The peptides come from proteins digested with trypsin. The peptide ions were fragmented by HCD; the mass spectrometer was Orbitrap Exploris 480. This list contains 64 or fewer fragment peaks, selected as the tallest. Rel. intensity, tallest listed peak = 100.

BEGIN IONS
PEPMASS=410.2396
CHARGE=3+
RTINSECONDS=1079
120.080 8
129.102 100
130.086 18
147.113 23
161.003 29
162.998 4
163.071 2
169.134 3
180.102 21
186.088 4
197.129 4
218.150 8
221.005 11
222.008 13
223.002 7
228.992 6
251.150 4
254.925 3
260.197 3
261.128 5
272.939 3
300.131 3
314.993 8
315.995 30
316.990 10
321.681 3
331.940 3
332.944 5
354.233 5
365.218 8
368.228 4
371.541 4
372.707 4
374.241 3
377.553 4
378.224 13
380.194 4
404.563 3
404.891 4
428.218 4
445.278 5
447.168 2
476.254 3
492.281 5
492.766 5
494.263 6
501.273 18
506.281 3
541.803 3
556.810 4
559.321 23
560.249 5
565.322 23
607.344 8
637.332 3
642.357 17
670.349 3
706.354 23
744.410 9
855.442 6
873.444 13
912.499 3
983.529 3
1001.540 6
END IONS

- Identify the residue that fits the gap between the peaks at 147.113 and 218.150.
  gap=71.037; residue=alanine (A); residue mass=71.037

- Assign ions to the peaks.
  y1	147.113
y2	218.150
y3	365.218
y4	494.263
y5	607.344
y6	744.410
y6++	372.707
y7	873.444
y8	1001.540
y8++	501.273
y9++	565.322
b6++	368.228
b8++	506.281
b9++	541.803
y1-H2O	129.102
y1-NH3	130.086
y4-H2O	476.254
y7-H2O	855.442
y7-H2O++	428.218
y8-H2O	983.529
y8-NH3++	492.766
y9-NH3++	556.810
precursor-NH3+++	404.563
internal EHL	380.194
Imm-F	120.080

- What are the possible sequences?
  {"VKKEHLEFAK": 0.99}

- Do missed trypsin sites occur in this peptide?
  2, after K2 and K3.